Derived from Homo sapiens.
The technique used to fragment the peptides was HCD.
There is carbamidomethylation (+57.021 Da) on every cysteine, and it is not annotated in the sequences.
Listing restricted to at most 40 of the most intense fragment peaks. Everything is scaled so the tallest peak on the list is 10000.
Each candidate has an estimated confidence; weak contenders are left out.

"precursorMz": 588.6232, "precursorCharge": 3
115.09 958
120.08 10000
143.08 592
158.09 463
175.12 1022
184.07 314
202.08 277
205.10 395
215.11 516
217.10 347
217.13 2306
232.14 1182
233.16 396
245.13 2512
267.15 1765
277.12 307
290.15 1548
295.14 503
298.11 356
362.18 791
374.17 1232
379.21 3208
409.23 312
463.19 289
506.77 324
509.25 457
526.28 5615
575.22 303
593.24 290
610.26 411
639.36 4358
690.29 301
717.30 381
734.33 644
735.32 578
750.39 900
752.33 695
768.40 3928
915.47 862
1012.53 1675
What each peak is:
120.08 F immonium
526.28 y4
639.36 y5
768.40 y6
379.21 y3
245.13 PF internal
217.13 PF-CO internal
267.15 FF-CO internal
1012.53 y8
290.15 b3
374.17 PFE internal
232.14 y2
175.12 y1
115.09 a2
750.39 y6-H2O
915.47 y7
362.18 y3-NH3
752.33 b8
734.33 b8-H2O
143.08 b2
215.11 y2-NH3
295.14 FF internal
158.09 y1-NH3
509.25 y4-NH3
205.10 FG internal
506.77 y8²⁺
184.07 SN-H2O internal
277.12 FE internal
202.08 SN internal
Top hit: AAFFGGSNPFEIFFGR
Confidence: 0.99
Formula: C86H114N20O21 | Theoretical neutral mass: 1762.8467 Da | Precursor mass error: +0.6 ppm | Cleavages seen: 10 of 15 | Protein's organism: Homo sapiens | Stretches of unproven order: F4-N8